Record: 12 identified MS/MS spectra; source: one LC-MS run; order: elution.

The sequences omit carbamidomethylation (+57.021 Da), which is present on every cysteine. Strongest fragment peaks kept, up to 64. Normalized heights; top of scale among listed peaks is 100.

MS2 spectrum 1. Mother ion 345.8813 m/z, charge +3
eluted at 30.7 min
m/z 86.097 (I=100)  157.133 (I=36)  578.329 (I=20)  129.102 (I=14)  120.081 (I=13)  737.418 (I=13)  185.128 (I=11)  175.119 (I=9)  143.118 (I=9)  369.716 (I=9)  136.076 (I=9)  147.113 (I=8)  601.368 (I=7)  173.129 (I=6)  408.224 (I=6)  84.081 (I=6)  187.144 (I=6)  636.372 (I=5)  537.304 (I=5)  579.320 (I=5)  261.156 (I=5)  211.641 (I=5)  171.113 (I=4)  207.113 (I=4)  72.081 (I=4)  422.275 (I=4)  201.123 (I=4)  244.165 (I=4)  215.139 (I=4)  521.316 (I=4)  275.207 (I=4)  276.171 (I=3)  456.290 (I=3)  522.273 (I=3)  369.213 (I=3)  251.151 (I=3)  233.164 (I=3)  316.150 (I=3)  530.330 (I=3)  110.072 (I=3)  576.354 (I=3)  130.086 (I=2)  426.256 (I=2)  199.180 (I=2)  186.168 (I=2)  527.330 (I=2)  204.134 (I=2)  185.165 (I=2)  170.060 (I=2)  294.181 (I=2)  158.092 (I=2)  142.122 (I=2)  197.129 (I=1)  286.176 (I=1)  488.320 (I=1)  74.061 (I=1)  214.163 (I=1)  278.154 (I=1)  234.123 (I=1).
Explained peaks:
* 147.113 = y(1)
* 74.061 = y(1)++
* 275.207 = y(2)
* 422.275 = y(3)
* 211.641 = y(3)++
* 537.304 = y(4)
* 636.372 = y(5)
* 737.418 = y(6)
* 369.213 = y(6)++
* 185.128 = b(2)
* 129.102 = y(1)-H2O
* 130.086 = y(1)-NH3
* 157.133 = a(2)
* 173.129 = internal TV-CO
* 187.144 = internal IT-CO
* 197.129 = internal IT-H2O
* 201.123 = internal TV
* 215.139 = internal IT
* 276.171 = internal FK
* 286.176 = internal AIT
* 316.150 = internal TVD
* 72.081 = imm. V
* 84.081 = imm. K-NH3
* 86.097 = imm. L/I
* 120.081 = imm. F
* 369.716 = y(6)++ isotope
Hits:
* LAITVDFKK at M+1, probability 99%
Protein's organism: Psylliodes chrysocephalus; Neutral mass: 1034.622 Da (M+1 peak)

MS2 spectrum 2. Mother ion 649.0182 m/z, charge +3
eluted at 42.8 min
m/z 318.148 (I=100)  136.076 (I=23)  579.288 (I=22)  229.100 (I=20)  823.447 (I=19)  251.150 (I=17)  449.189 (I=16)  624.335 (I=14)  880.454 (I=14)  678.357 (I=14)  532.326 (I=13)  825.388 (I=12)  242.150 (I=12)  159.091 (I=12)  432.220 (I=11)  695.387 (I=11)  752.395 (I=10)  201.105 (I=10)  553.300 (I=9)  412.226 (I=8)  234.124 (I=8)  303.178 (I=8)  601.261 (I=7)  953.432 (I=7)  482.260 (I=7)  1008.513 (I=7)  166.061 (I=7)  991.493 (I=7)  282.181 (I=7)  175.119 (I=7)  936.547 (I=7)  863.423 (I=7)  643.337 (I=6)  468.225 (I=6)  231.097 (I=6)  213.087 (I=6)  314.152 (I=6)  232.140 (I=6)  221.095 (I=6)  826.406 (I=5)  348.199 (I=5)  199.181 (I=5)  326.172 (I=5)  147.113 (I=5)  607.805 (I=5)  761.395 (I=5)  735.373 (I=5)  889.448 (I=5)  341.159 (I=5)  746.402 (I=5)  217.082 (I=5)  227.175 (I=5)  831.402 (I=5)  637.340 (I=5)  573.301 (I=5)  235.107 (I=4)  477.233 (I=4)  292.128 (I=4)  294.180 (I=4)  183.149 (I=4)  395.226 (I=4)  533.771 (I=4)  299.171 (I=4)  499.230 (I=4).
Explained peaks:
* 147.113 = y(1)
* 294.180 = y(2)
* 395.226 = y(3)
* 482.260 = y(4)
* 553.300 = y(5)
* 624.335 = y(6)
* 752.395 = y(7)
* 880.454 = y(8)
* 1008.513 = y(9)
* 251.150 = b(2)
* 348.199 = b(3)
* 532.326 = b(5)
* 695.387 = b(6)
* 823.447 = b(7)
* 412.226 = b(7)++
* 735.373 = y(7)-NH3
* 863.423 = y(8)-NH3
* 432.220 = y(8)-NH3++
* 991.493 = y(9)-NH3
* 282.181 = internal PLA
* 573.301 = internal PLAYQ
* 136.076 = imm. Y
Hits:
* IHPLAYQLQQQAASTFK at M+1, probability 99%
Protein's organism: Psylliodes chrysocephalus; Neutral mass: 1944.033 Da (M+1 peak)

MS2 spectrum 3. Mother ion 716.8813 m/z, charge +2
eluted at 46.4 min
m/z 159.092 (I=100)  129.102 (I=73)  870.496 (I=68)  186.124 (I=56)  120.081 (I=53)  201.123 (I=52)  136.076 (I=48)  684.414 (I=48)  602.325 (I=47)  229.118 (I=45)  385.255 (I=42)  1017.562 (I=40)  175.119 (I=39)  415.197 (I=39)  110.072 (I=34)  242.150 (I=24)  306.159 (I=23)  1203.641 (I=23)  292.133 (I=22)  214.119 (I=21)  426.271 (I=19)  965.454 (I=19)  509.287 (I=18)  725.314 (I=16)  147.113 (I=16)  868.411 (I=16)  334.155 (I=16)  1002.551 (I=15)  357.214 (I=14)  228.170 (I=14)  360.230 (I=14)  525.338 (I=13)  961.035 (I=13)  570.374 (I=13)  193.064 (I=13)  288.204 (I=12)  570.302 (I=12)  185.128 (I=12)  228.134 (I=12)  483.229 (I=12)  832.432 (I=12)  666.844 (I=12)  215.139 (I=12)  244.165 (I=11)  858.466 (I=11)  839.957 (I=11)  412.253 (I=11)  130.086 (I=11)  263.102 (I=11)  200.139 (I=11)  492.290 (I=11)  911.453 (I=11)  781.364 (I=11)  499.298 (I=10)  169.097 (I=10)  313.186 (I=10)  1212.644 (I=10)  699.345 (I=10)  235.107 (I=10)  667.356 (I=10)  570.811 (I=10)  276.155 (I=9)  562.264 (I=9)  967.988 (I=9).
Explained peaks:
* 175.119 = y(1)
* 288.204 = y(2)
* 385.255 = y(3)
* 570.374 = y(5)
* 684.414 = y(6)
* 870.496 = y(7)
* 1017.562 = y(8)
* 509.287 = y(8)++
* 1203.641 = y(9)
* 602.325 = y(9)++
* 666.844 = y(10)++
* 229.118 = b(2)
* 415.197 = b(3)
* 562.264 = b(4)
* 201.123 = a(2)
* 186.124 = internal GK
* 306.159 = internal WF-CO
* 334.155 = internal WF
* 120.081 = imm. F
* 159.092 = imm. W
Hits:
* VEWFWNGKPLR at M+1, probability 99%
Protein's organism: Psylliodes chrysocephalus; Neutral mass: 1431.748 Da (M+1 peak)

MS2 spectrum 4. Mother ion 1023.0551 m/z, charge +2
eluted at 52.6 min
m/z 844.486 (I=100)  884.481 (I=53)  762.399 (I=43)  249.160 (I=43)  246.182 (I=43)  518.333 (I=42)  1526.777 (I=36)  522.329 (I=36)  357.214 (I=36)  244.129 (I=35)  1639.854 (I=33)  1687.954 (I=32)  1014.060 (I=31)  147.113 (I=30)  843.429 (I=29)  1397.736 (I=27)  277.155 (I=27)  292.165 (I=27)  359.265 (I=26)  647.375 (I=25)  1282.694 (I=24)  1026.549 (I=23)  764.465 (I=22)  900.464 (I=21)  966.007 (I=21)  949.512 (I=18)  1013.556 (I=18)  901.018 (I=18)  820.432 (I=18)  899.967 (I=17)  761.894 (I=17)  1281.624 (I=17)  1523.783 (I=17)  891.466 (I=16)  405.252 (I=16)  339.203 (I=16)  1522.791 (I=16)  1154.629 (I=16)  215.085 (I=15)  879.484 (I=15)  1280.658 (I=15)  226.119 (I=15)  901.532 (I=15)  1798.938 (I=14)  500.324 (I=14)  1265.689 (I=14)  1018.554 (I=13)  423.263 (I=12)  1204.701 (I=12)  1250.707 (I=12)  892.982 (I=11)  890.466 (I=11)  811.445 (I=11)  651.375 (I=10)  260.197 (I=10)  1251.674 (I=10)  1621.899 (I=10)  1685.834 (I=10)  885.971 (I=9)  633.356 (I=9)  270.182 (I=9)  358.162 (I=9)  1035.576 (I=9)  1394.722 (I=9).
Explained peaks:
* 147.113 = y(1)
* 246.182 = y(2)
* 359.265 = y(3)
* 522.329 = y(4)
* 651.375 = y(5)
* 764.465 = y(6)
* 879.484 = y(7)
* 1026.549 = y(8)
* 1154.629 = y(9)
* 1282.694 = y(10)
* 1397.736 = y(11)
* 1526.777 = y(12)
* 1639.854 = y(13)
* 820.432 = y(13)++
* 884.481 = y(14)++
* 966.007 = y(15)++
* 277.155 = b(2)
* 405.252 = b(3)
* 518.333 = b(4)
* 647.375 = b(5)
* 762.399 = b(6)
* 890.466 = b(7)
* 1018.554 = b(8)
* 1280.658 = b(10)
* 1522.791 = b(12)
* 761.894 = b(12)++
* 1685.834 = b(13)
* 843.429 = b(13)++
* 1798.938 = b(14)
* 899.967 = b(14)++
* 949.512 = b(15)++
* 633.356 = y(5)-H2O
* 1265.689 = y(10)-NH3
* 500.324 = b(4)-H2O
* 891.466 = b(14)-NH3++
* 249.160 = a(2)
* 1013.556 = precursor-H2O++
* 1014.060 = precursor-NH3++
* 292.165 = internal YK
* 358.162 = internal LED
* 900.464 = b(14)++ isotope
* 1523.783 = b(12) isotope
Hits:
* IYKLEDQKFDLEYLVK at M+1, probability 99%
Protein's organism: Psylliodes chrysocephalus; Neutral mass: 2044.096 Da (M+1 peak)

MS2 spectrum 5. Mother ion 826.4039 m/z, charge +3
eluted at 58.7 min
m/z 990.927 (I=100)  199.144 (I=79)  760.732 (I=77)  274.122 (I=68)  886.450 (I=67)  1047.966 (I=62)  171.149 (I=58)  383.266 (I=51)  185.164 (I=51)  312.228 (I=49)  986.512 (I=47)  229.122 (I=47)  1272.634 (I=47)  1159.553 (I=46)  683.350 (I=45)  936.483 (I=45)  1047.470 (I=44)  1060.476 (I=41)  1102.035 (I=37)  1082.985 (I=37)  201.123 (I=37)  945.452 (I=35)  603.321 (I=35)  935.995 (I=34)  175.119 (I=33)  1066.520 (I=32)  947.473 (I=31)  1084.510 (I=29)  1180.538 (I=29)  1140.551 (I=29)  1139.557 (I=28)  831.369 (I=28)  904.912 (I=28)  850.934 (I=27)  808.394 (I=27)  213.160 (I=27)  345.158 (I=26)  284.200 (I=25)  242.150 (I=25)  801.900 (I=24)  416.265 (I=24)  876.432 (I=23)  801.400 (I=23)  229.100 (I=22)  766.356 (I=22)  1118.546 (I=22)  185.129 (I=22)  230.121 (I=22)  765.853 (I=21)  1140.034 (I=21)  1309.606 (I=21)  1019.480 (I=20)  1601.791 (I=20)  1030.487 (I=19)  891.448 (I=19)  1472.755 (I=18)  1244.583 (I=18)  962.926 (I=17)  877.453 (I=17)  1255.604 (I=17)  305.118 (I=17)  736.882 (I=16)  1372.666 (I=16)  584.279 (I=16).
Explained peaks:
* 175.119 = y(1)
* 416.265 = y(3)
* 808.394 = y(6)
* 945.452 = y(7)
* 1060.476 = y(8)
* 1159.553 = y(9)
* 1272.634 = y(10)
* 1472.755 = y(12)
* 736.882 = y(12)++
* 1601.791 = y(13)
* 801.400 = y(13)++
* 850.934 = y(14)++
* 886.450 = y(15)++
* 935.995 = y(16)++
* 986.512 = y(17)++
* 1066.520 = y(18)++
* 1102.035 = y(19)++
* 274.122 = b(3)
* 345.158 = b(4)
* 1255.604 = y(10)-NH3
* 877.453 = y(15)-H2O++
* 312.228 = internal VIV
* 801.900 = y(13)++ isotope
Hits:
* AAMACTVAVETVIVDHYNDQLR at M+1, probability 99%
Protein's organism: Psylliodes chrysocephalus; Neutral mass: 2476.190 Da (M+1 peak)

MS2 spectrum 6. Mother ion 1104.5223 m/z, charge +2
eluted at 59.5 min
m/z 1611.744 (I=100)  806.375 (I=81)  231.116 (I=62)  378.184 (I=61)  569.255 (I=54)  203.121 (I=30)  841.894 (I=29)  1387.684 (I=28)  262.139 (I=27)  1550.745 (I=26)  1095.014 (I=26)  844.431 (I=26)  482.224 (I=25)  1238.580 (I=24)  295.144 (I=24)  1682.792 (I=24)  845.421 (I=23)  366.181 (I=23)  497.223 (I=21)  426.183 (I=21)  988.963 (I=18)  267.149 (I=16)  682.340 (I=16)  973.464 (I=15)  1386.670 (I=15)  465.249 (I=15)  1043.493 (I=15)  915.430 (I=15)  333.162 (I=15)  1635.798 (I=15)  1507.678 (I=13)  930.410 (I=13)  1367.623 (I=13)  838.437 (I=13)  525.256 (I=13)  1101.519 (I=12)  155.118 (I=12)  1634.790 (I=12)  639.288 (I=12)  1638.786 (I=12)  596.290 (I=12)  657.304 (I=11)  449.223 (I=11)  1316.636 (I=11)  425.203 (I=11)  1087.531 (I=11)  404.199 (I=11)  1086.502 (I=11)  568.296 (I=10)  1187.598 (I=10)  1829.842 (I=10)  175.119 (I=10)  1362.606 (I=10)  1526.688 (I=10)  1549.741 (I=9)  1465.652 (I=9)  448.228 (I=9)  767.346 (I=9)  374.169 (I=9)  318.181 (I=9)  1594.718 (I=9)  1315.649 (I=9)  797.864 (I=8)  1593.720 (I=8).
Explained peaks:
* 262.139 = y(2)
* 425.203 = y(3)
* 482.224 = y(4)
* 569.255 = y(5)
* 682.340 = y(6)
* 973.464 = y(8)
* 1101.519 = y(9)
* 1238.580 = y(10)
* 1367.623 = y(11)
* 1611.744 = y(13)
* 806.375 = y(13)++
* 1682.792 = y(14)
* 841.894 = y(14)++
* 1829.842 = y(15)
* 915.430 = y(15)++
* 988.963 = y(16)++
* 231.116 = b(2)
* 378.184 = b(3)
* 525.256 = b(4)
* 596.290 = b(5)
* 1638.786 = b(13)
* 1593.720 = y(13)-H2O
* 1594.718 = y(13)-NH3
* 797.864 = y(13)-NH3++
* 1507.678 = b(12)-H2O
* 203.121 = a(2)
* 568.296 = a(5)
* 1095.014 = precursor-H2O++
* 267.149 = internal FF-CO
* 295.144 = internal FF
* 366.181 = internal FFA
* 374.169 = internal PFE
* 426.183 = internal MFF
* 497.223 = internal MFFA
* 639.288 = internal PFEHQ
* 767.346 = internal PFEHQQ
Hits:
* VMFFAPFEHQQYISGYDK at M+1, probability 99%
Protein's organism: Psylliodes chrysocephalus; Neutral mass: 2207.030 Da (M+1 peak)

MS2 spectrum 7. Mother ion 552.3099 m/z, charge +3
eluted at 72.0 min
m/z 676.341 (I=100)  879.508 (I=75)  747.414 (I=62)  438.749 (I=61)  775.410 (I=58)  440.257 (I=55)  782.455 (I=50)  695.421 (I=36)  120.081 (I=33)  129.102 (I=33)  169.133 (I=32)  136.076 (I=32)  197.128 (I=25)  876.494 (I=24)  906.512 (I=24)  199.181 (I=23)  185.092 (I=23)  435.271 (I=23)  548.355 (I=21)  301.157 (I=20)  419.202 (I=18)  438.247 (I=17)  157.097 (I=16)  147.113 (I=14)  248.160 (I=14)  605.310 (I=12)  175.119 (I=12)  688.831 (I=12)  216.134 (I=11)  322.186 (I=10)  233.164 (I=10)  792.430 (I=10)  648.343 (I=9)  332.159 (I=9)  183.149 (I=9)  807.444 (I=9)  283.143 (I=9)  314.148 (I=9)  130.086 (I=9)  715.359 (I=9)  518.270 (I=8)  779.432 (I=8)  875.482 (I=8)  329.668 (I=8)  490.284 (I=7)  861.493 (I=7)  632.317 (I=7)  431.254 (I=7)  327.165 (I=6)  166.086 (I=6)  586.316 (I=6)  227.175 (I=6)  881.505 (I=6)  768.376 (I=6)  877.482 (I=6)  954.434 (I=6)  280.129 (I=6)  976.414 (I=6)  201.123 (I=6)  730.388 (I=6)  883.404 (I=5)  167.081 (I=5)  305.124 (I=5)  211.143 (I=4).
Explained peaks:
* 175.119 = y(1)
* 322.186 = y(2)
* 435.271 = y(3)
* 548.355 = y(4)
* 695.421 = y(5)
* 782.455 = y(6)
* 879.508 = y(7)
* 440.257 = y(7)++
* 419.202 = b(3)
* 518.270 = b(4)
* 676.341 = b(6)
* 775.410 = b(7)
* 861.493 = y(7)-H2O
* 431.254 = y(7)-H2O++
* 301.157 = b(5)-H2O++
* 329.668 = b(6)-H2O++
* 648.343 = a(6)
* 747.414 = a(7)
* 129.102 = internal GV-CO
* 157.097 = internal GV
* 167.081 = internal PS-H2O
* 169.133 = internal VP-CO
* 185.092 = internal PS
* 197.128 = internal VP
* 199.181 = internal IL-CO
* 201.123 = internal VT
* 227.175 = internal IL
* 314.148 = internal PSF-H2O
* 332.159 = internal PSF
* 120.081 = imm. F
Hits:
* RFDVTGVPSFILFR at M+1, probability 99%
Protein's organism: Psylliodes chrysocephalus; Neutral mass: 1653.908 Da (M+1 peak)

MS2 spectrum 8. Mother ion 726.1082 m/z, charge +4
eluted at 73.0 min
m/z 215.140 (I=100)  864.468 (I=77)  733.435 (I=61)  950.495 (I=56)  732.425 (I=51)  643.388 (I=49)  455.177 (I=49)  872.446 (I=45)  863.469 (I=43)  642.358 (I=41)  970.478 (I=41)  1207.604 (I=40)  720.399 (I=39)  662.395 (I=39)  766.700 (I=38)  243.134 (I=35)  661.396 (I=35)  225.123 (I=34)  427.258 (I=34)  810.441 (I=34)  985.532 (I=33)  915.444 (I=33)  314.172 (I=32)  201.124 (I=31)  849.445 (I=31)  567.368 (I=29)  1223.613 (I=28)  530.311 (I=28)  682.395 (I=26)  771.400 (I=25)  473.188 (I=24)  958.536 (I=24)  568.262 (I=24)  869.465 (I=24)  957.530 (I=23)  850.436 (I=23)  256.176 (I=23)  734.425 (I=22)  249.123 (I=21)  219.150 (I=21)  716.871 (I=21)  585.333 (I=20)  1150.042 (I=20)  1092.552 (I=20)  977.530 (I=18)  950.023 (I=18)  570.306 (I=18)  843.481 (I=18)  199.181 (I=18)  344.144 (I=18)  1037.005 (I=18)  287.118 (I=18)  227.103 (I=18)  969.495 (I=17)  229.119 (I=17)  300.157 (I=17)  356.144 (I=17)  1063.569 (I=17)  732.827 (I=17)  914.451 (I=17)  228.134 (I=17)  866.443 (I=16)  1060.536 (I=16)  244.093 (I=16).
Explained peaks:
* 720.399 = y(6)
* 849.445 = y(7)
* 950.495 = y(8)
* 1063.569 = y(9)
* 1223.613 = y(10)
* 256.176 = b(2)
* 567.368 = b(5)
* 682.395 = b(6)
* 810.441 = b(7)
* 970.478 = b(8)
* 732.827 = b(12)++
Hits:
* RVPTIDQCYTDDIVCITEANLQFK at M+2, probability 90%
Protein's organism: Psylliodes chrysocephalus; Neutral mass: 2900.404 Da (M+2 peak)

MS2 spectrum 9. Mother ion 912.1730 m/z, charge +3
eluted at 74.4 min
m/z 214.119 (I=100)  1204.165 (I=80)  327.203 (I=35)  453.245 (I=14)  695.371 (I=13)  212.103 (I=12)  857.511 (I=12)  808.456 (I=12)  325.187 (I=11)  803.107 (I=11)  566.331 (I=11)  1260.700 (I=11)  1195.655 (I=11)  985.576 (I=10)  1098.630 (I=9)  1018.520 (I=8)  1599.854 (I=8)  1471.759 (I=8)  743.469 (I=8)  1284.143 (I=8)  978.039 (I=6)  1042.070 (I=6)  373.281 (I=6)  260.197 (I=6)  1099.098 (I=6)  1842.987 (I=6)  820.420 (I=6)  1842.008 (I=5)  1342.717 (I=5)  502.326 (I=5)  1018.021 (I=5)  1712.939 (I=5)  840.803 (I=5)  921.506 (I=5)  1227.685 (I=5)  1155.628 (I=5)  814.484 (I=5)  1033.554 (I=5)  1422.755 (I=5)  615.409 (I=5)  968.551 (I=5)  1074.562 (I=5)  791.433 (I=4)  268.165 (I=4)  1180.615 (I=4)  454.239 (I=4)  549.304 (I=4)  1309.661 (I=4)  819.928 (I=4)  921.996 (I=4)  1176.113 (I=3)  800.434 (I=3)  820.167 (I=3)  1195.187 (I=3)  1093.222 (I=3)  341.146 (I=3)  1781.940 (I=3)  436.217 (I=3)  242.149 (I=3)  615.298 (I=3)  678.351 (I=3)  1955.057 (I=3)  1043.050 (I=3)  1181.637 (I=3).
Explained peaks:
* 260.197 = y(2)
* 373.281 = y(3)
* 502.326 = y(4)
* 615.409 = y(5)
* 743.469 = y(7)
* 857.511 = y(8)
* 985.576 = y(9)
* 1227.685 = y(11)
* 1342.717 = y(12)
* 1471.759 = y(13)
* 1599.854 = y(14)
* 800.434 = y(14)++
* 1712.939 = y(15)
* 1842.008 = y(16)
* 921.506 = y(16)++
* 1955.057 = y(17)
* 978.039 = y(17)++
* 1042.070 = y(18)++
* 1155.628 = y(20)++
* 1204.165 = y(21)++
* 803.107 = y(21)+++
* 1260.700 = y(22)++
* 840.803 = y(22)+++
* 214.119 = b(2)
* 327.203 = b(3)
* 968.551 = y(9)-NH3
* 791.433 = y(14)-H2O++
* 1033.554 = y(18)-NH3++
* 1195.655 = y(21)-NH3++
* 212.103 = internal PN
* 242.149 = internal LQ
* 325.187 = internal IPN
* 453.245 = internal PNLQ
* 566.331 = internal PNLQI
* 695.371 = internal PNLQIE
Hits:
* NVIPNLQIEIKEDEIQNGALEILK at M+1, probability 99%
Protein's organism: Psylliodes chrysocephalus; Neutral mass: 2733.497 Da (M+1 peak)

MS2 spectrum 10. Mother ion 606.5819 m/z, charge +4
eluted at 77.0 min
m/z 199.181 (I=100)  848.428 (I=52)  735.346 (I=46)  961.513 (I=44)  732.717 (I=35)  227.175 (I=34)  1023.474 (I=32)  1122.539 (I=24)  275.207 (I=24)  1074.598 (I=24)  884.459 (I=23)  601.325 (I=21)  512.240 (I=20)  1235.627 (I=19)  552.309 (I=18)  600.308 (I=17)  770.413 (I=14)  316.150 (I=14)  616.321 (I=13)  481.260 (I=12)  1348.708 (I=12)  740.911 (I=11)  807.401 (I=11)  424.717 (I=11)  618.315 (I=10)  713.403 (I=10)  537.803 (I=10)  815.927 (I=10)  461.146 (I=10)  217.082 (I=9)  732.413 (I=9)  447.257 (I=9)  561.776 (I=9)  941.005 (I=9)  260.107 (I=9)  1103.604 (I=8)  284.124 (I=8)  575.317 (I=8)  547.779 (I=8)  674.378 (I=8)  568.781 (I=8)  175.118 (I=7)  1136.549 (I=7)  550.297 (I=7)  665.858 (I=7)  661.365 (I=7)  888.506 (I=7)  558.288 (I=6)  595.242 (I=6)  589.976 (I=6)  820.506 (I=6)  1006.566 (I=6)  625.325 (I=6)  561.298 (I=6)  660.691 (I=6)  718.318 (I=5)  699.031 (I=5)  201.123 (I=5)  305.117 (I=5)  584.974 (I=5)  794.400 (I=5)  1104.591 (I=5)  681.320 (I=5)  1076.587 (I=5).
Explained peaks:
* 275.207 = y(2)
* 447.257 = y(4)
* 575.317 = y(5)
* 735.346 = y(6)
* 848.428 = y(7)
* 424.717 = y(7)++
* 961.513 = y(8)
* 481.260 = y(8)++
* 1074.598 = y(9)
* 537.803 = y(9)++
* 815.927 = y(14)++
* 884.459 = y(15)++
* 589.976 = y(15)+++
* 941.005 = y(16)++
* 660.691 = y(17)+++
* 699.031 = y(18)+++
* 732.717 = y(19)+++
* 770.413 = y(20)+++
* 227.175 = b(2)
* 625.325 = b(11)++
* 1348.708 = b(12)
* 558.288 = y(5)-NH3
* 718.318 = y(6)-NH3
* 616.321 = b(11)-H2O++
* 665.858 = b(12)-H2O++
* 199.181 = a(2)
* 217.082 = internal TD
* 316.150 = internal TDV
* 461.146 = internal CQGD
Hits:
* LLTDVLHDLNDVLLICQGDKK at M+1, probability 99%
Protein's organism: Psylliodes chrysocephalus; Neutral mass: 2422.298 Da (M+1 peak)

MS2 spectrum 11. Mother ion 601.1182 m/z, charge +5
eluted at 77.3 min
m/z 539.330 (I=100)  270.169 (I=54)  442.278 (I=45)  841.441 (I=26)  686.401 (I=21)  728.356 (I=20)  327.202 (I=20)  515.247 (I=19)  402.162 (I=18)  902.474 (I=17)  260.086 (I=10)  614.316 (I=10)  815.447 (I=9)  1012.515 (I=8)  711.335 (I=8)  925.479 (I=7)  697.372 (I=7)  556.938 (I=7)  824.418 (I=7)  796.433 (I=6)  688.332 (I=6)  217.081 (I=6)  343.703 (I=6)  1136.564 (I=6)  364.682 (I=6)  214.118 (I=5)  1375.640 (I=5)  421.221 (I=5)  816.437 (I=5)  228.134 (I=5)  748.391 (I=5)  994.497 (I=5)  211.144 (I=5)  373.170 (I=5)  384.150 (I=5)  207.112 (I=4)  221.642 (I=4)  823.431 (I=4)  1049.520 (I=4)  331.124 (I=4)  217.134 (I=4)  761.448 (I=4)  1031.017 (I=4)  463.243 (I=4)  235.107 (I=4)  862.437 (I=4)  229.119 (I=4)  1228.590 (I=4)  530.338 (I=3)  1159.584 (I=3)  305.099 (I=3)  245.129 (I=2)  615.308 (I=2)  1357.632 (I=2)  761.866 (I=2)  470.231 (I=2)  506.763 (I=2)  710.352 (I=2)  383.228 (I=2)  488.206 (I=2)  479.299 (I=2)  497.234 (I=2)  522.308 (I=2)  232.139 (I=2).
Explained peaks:
* 232.139 = y(2)
* 442.278 = y(4)
* 221.642 = y(4)++
* 539.330 = y(5)
* 270.169 = y(5)++
* 686.401 = y(6)
* 343.703 = y(6)++
* 815.447 = y(7)
* 902.474 = y(8)
* 1136.564 = y(10)
* 1031.017 = y(18)++
* 260.086 = b(3)
* 331.124 = b(4)
* 402.162 = b(5)
* 515.247 = b(6)
* 614.316 = b(7)
* 728.356 = b(8)
* 841.441 = b(9)
* 522.308 = y(5)-NH3
* 384.150 = b(5)-H2O
* 497.234 = b(6)-H2O
* 710.352 = b(8)-H2O
* 711.335 = b(8)-NH3
* 823.431 = b(9)-H2O
* 824.418 = b(9)-NH3
* 207.112 = internal SF-CO
* 211.144 = internal PL
* 214.118 = internal VN
* 217.081 = internal ES
* 217.134 = internal FP-CO
* 228.134 = internal NL
* 229.119 = internal VE
* 235.107 = internal SF
* 245.129 = internal FP
* 327.202 = internal IVN
* 697.372 = internal PTKPLC
Hits:
* SGDAAIVNLVPTKPLCVESFSEFPPLGR at M+1, probability 99%
Protein's organism: Psylliodes chrysocephalus; Neutral mass: 3000.555 Da (M+1 peak)

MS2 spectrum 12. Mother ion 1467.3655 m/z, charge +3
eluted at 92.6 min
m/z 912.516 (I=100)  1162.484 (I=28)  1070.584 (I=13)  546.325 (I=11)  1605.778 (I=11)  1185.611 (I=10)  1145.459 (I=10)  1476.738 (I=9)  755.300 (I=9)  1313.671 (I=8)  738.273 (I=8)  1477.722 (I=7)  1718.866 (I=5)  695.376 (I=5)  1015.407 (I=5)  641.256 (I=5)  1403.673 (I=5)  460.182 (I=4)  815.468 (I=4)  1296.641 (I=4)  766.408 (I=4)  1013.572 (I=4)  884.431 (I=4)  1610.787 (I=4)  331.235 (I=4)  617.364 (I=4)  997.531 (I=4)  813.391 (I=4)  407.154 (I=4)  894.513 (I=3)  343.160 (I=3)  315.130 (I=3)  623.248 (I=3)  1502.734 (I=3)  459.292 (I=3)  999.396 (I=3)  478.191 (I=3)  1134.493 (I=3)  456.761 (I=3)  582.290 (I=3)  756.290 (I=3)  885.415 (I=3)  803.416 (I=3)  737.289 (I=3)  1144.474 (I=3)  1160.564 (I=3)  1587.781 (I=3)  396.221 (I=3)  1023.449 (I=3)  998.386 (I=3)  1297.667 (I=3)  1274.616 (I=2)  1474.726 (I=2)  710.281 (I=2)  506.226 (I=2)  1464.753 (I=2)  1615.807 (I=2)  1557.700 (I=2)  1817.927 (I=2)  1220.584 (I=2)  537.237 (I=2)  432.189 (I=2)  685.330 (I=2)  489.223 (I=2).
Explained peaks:
* 331.235 = y(3)
* 459.292 = y(4)
* 546.325 = y(5)
* 617.364 = y(6)
* 815.468 = y(8)
* 912.516 = y(9)
* 456.761 = y(9)++
* 1013.572 = y(10)
* 1070.584 = y(11)
* 1185.611 = y(12)
* 1313.671 = y(13)
* 1476.738 = y(14)
* 1605.778 = y(15)
* 1718.866 = y(16)
* 1817.927 = y(17)
* 1477.722 = y(27)++
* 315.130 = b(3)
* 478.191 = b(4)
* 641.256 = b(5)
* 755.300 = b(6)
* 1015.407 = b(8)
* 1162.484 = b(9)
* 1557.700 = b(14)
* 894.513 = y(9)-H2O
* 1296.641 = y(13)-NH3
* 1160.564 = y(21)-NH3++
* 460.182 = b(4)-H2O
* 623.248 = b(5)-H2O
* 737.289 = b(6)-H2O
* 738.273 = b(6)-NH3
* 998.386 = b(8)-NH3
* 1144.474 = b(9)-H2O
* 1145.459 = b(9)-NH3
* 1134.493 = a(9)
* 343.160 = internal NEV
* 396.221 = internal PGGAI
* 407.154 = internal YNE
* 506.226 = internal YNEV
* 582.290 = internal PPTASQ
* 999.396 = b(8)-NH3 isotope
Hits:
* EGQYYNPYFPGGAISM(+15.99)AQALYNEVIEYQDGTPPTASQIAK at M+2, probability 95%
Protein's organism: Psylliodes chrysocephalus; Neutral mass: 4399.075 Da (M+2 peak)

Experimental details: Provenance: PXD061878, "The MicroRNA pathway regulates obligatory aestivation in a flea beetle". Organism(s): Psylliodes chrysocephalus. Conditions of this sample: material: whole body, adult females (pool of 4). Protein cleavage by trypsin. Spectra were recorded on Q Exactive using HCD fragmentation.